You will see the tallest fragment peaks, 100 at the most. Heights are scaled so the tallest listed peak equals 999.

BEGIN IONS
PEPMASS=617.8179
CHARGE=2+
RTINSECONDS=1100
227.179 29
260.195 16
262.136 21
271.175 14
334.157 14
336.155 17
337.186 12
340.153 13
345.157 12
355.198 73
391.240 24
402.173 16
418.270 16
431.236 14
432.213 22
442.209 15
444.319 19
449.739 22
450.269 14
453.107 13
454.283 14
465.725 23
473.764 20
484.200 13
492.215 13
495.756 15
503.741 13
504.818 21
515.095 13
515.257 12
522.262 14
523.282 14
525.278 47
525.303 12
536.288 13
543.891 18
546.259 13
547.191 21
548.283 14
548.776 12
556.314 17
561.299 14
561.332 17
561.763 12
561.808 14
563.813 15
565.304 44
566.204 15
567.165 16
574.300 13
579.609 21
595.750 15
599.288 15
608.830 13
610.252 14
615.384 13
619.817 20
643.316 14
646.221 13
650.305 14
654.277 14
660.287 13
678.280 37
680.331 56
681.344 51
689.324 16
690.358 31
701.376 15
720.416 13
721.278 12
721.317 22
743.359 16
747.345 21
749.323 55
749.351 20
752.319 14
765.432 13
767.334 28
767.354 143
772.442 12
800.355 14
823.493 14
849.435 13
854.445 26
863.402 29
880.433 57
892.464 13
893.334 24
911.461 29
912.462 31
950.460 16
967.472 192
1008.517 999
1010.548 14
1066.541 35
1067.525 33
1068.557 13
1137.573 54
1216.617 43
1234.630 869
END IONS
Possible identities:
* PAVSISDFGVDK, leaning
* PAVSLSDFGVDK, doubtful
The sequence fits with Ile and with Leu.
Measured neutral mass: 1233.621 Da
Ions assigned under the best match: 1234.63 p; 967.47 y9; 767.35 y7; 355.20 b4; 880.43 y8; 680.33 y6; 1137.57 y11; 565.30 y5; 1066.54 y10; 863.40 y8-NH3; 432.21 y8-NH3++; 262.14 y2; 749.35 y7-H2O; 950.46 y9-NH3; 450.27 b5-H2O; 337.19 b4-H2O

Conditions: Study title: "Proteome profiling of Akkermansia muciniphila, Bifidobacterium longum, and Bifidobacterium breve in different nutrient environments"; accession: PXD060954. This sample is of Akkermansia muciniphila ATCC BAA-835 origin. Sample details: strain: ATCC BAA-835; treatment: monoculture; medium: BHI base medium; material: cell pellet; time: 24 h. Cleavage enzyme: trypsin. Recorded on timsTOF Pro.